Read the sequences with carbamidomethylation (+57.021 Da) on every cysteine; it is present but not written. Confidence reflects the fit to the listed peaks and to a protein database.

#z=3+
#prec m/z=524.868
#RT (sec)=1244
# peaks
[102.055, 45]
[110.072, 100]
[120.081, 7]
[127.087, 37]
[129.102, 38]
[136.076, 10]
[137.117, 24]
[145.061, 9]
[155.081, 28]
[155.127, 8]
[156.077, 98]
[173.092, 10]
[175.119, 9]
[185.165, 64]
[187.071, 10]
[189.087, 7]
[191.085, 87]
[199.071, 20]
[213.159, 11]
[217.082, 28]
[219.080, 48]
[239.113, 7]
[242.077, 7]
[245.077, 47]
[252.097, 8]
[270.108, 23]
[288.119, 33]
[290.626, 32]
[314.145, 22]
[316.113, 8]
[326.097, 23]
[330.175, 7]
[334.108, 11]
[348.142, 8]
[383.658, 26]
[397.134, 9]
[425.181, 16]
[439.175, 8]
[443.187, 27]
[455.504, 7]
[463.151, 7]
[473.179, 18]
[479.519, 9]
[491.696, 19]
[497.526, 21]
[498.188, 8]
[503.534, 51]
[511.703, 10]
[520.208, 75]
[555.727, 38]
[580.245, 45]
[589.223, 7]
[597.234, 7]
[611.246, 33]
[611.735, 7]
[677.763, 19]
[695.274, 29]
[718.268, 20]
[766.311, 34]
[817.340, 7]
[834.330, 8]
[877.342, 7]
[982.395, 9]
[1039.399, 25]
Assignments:
- Imm-H, 110.072
- y1, 156.077
- a2, 191.085
- y10 2+, 520.208
- p-CH4SO 3+, 503.534
- b2, 219.080
- internal-DE, 245.077
- y5, 580.245
- Imm-E, 102.055
- y11 2+, 555.727
- y7, 766.311
- y12-H2O 2+, 611.246
- internal-SEA, 288.119
- y5 2+, 290.626
- y6, 695.274
- internal-SE, 217.082
- b2-CH4SO, 155.081
- y4, 443.187
- y7 2+, 383.658
- y10, 1039.399
- b3-CH4SO, 270.108
- y3, 314.145
- internal-SE-H2O, 199.071
- y13 2+, 677.763
- y9 2+, 491.696
- y4-H2O, 425.181
- b3, 334.108
- internal-AD, 187.071
- internal-GS, 145.061
- y9, 982.395
- y6 2+, 348.142
- y8-H2O 2+, 439.175
- internal-ADE, 316.113
- internal-SE-CO, 189.087
- b4, 463.151
- y2-H2O, 239.113
- y8-H2O, 877.342
Putative peptide: M(ox)ADEAGSEADHEGTH
Probability: 0.99
Modifications: oxidation on M1
Elemental formula: C60H89N19O29S
Monoisotopic mass: 1571.5794 Da
Share of listed intensity explained: 74%
Bond coverage: 11 of 14
Source protein: Fibrinogen alpha chain (FGA, P02671)
Location: 603-617
Order taken from the database: M1-A2, S7-E8, G13-T14

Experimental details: Organism: Homo sapiens. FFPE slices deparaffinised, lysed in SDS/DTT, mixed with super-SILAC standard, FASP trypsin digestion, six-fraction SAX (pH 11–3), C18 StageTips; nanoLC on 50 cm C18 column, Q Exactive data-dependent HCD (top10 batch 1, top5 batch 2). The sample: material: formalin-fixed paraffin-embedded tumor tissue; clinical group: diffuse large B-cell lymphoma; mixed: patient tumor and super-SILAC cell line standard; extract: tryptic peptides, strong anion exchange fractionation. MS/MS fragmentation: HCD.